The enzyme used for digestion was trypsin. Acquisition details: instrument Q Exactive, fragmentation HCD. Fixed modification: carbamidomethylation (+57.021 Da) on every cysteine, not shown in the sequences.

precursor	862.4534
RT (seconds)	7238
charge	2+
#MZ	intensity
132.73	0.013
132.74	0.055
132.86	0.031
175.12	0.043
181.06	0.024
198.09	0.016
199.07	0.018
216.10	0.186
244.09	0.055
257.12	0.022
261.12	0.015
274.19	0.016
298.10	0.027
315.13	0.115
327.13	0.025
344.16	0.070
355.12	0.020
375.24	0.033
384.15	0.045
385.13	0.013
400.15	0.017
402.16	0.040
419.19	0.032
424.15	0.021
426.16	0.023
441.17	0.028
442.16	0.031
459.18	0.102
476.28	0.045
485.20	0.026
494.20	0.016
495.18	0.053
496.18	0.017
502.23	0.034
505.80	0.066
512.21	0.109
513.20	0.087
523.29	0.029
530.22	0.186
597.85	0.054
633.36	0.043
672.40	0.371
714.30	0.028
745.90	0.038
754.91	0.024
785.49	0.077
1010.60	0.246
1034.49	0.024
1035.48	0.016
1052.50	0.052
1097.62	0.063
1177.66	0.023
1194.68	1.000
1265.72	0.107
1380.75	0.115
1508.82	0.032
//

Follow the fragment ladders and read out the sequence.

Precursor m/z 862.4534 at 2+ works out to 1722.892 Da neutral mass.

y ladder (C-terminus first), start = water + proton (19.018):
y1 175.12: +156.10 = R
y2 274.19: +99.07 = V
y3 375.24: +101.05 = T
y4 476.28: +101.04 = T
y6 672.40: +196.12 = possibly P + V (order not shown)
y7 785.49: +113.09 = L/I
y9 1010.60: +225.11 = possibly P + Q (order not shown)
y10 1097.62: +87.02 = S
y11 1194.68: +97.06 = P
y12 1265.72: +71.04 = A
y13 1380.75: +115.03 = D
Last y ion to whole peptide (MH+): 343.15 = an unassigned stretch

b series (read from the N-terminus; start 1.007, a proton):
b2 216.10: +215.09 = possibly N + T, or Q + S (order not shown)
b3 344.16: +128.06 = Q
b4 459.18: +115.02 = D
b5 530.22: +71.04 = A
b7 714.30: +184.08 = possibly P + S (order not shown)
b ion 1052.50: +338.20 = an unassigned stretch

That gives [215.09]QDAPS[225.11]L[196.12]TTVR; these steps do not settle the rest. Any L could be I.

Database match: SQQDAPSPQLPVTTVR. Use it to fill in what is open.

SQ accounts for the 215.09 gap (calc. 215.091).
PQ accounts for the 225.11 gap (calc. 225.111).
PV accounts for the 196.12 gap (calc. 196.121).
Calculated mass 1722.890 Da; observed 1722.892 Da.

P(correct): 99%
Peak labels:
  175.12 y1
  198.09 b2-H2O
  199.07 b2-NH3
  216.10 b2
  244.09 internal-QD
  257.12 internal-QQ
  274.19 y2
  315.13 internal-QDA
  327.13 b3-NH3
  344.16 b3
  375.24 y3
  441.17 b4-H2O
  442.16 b4-NH3
  459.18 b4
  476.28 y4
  502.23 a5
  505.80 y9++
  512.21 b5-H2O
  513.20 b5-NH3
  523.29 internal-PSPQL
  530.22 b5
  597.85 y11++
  633.36 y12++
  672.40 y6
  714.30 b7
  745.90 y14-H2O++
  754.91 y14++
  785.49 y7
  1010.60 y9
  1034.49 b10-H2O
  1035.48 b10-NH3
  1052.50 b10
  1097.62 y10
  1177.66 y11-NH3
  1194.68 y11
  1265.72 y12
  1380.75 y13